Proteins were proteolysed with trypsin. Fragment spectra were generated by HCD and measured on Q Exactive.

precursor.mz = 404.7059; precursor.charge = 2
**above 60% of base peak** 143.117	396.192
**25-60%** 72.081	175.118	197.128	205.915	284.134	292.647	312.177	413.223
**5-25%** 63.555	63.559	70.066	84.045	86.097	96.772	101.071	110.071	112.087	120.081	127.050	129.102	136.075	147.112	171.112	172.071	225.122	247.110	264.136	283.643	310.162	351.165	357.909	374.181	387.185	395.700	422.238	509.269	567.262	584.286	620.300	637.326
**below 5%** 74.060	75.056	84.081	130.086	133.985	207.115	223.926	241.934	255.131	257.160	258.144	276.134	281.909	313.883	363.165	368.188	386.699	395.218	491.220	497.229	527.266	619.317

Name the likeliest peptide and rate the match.
1) (pyro)-QLGNTHR (99%)

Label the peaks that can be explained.
175.118 (y_1), 312.177 (y_2), 413.223 (y_3), 527.266 (y_4), 264.136 (y_4^2), 584.286 (y_5), 292.647 (y_5^2), 225.122 (b_2), 497.229 (b_5), 255.131 (y_4-H2O^2), 567.262 (y_5-NH3), 283.643 (y_5-H2O^2), 284.134 (y_5-NH3^2), 207.115 (b_2-H2O), 84.045 (a_1), 197.128 (a_2), 395.700 (precursor-H2O^2), 143.117 (int. LG-CO), 171.112 (int. LG), 172.071 (int. GN), 74.060 (immonium T), 86.097 (immonium L/I), 101.071 (immonium Q), 110.071 (immonium H), 112.087 (immonium R-NH3)